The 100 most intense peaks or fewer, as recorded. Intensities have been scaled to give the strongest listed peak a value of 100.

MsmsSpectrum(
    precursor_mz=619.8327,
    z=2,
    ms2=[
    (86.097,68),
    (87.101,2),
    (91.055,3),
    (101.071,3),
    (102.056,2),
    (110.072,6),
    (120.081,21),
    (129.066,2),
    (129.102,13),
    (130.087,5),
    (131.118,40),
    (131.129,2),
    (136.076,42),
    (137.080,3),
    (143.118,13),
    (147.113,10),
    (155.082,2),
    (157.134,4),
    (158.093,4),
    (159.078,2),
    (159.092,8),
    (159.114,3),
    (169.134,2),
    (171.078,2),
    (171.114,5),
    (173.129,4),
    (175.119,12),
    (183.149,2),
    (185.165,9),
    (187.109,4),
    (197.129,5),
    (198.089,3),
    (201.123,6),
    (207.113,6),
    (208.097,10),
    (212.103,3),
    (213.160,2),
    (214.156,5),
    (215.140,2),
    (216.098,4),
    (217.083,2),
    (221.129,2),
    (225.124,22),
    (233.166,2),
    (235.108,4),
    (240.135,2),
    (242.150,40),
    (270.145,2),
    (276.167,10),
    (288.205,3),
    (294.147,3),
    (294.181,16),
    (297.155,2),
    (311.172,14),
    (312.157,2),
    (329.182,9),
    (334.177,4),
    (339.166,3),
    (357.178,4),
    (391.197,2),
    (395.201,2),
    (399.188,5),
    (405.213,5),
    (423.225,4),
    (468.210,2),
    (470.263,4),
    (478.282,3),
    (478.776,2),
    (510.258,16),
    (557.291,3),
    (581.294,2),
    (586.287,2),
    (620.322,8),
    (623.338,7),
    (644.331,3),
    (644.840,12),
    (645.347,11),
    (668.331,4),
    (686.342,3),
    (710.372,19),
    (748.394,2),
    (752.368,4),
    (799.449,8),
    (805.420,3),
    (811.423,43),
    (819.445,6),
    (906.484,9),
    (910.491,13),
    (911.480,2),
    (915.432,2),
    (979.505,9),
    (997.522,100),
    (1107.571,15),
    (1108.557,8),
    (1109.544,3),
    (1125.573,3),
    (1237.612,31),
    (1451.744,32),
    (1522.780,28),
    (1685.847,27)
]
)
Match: LQSVTSLSEFK, probability 99%
Monoisotopic mass: 1237.6554 Da | Precursor error: -3.7 ppm | Backbone bonds with an ion: 10 of 10 | Organism: Sordaria macrospora | Neutral mass: 1237.651 Da
Peak annotations: 86.097 immonium L/I, 87.101 immonium L/I isotope, 101.071 immonium Q, 102.056 immonium E, 120.081 immonium F, 129.102 y1-H2O, 130.087 y1-NH3, 147.113 y1, 159.114 internal SV-CO, 173.129 internal VT-CO, 187.109 internal SV, 198.089 internal QS-H2O, 201.123 internal VT, 214.156 a2, 216.098 internal QS, 217.083 internal SE, 225.124 b2-NH3, 242.150 b2, 294.181 y2, 311.172 b3-H2O, 312.157 b3-NH3, 329.182 b3, 405.213 y3-H2O, 423.225 y3, 510.258 y4, 623.338 y5, 710.372 y6, 811.423 y7, 910.491 y8, 979.505 y9-H2O, 997.522 y9, 1107.571 y10-H2O, 1108.557 y10-NH3, 1125.573 y10

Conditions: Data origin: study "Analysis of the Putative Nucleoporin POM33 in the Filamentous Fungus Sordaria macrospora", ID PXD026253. Sample species: Sordaria macrospora. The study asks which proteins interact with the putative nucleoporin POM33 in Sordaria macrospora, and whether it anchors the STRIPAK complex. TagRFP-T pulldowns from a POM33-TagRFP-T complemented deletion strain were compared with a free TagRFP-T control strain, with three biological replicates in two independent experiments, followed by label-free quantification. Recorded for this sample: material: mycelium; medium: biomalt maize medium (BMM), liquid; time: 3 days growth; extract: anti-TagRFP-T pulldown, in-gel tryptic digest. Proteolysis was carried out with trypsin. Mass spectrometer: Q Exactive HF. Fragments with a clear isotope pattern were recalculated as singly charged ions.